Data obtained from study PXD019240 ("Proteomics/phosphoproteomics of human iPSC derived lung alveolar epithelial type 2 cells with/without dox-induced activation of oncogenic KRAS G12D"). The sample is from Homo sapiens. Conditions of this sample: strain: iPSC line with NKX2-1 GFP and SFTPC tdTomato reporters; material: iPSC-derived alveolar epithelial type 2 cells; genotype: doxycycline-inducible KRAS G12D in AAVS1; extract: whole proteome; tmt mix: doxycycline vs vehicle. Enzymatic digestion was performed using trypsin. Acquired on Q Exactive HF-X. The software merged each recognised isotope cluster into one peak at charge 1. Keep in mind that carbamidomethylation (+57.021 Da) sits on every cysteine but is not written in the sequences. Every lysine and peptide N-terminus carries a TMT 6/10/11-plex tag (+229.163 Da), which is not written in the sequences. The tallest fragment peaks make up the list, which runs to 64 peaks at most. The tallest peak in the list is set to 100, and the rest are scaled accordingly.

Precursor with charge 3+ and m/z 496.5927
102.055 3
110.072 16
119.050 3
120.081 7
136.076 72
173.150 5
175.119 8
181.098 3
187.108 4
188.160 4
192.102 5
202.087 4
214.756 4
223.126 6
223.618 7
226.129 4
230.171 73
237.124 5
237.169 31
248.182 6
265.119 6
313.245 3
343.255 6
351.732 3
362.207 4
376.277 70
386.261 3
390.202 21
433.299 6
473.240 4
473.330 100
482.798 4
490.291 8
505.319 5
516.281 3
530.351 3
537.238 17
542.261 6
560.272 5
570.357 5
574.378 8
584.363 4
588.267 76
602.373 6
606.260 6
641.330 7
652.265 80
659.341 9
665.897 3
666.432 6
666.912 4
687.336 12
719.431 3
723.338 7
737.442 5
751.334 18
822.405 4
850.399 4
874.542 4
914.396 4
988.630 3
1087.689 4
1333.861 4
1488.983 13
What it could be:
1. CM[Oxidation]DVYTPK: secure
Mods: oxidation on M2; Monoisotopic mass: 1486.7566 Da; Precursor error: -0.2 ppm; Matched intensity: 73%; Backbone bonds with an ion: 7 of 7; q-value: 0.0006; Protein's organism: Homo sapiens; Observed mass: 1486.756 Da; Order not fixed by the main ion series: none
Peak labels: [(376.277, "y1 +K"), (473.330, "y2 +P"), (237.169, "y2++"), (574.378, "y3 +T"), (737.442, "y4 +Y"), (390.202, "b1 +C"), (537.238, "b2 +M[Oxidation]"), (652.265, "b3 +D"), (751.334, "b4 +V"), (914.396, "b5 +Y"), (719.431, "y4-H2O"), (473.240, "b2-CH4SO"), (588.267, "b3-CH4SO"), (687.336, "b4-CH4SO"), (850.399, "b5-CH4SO"), (362.207, "a1"), (723.338, "a4"), (237.124, "YT-CO internal"), (265.119, "YT internal"), (136.076, "immonium Y"), (230.171, "cleaved tag")]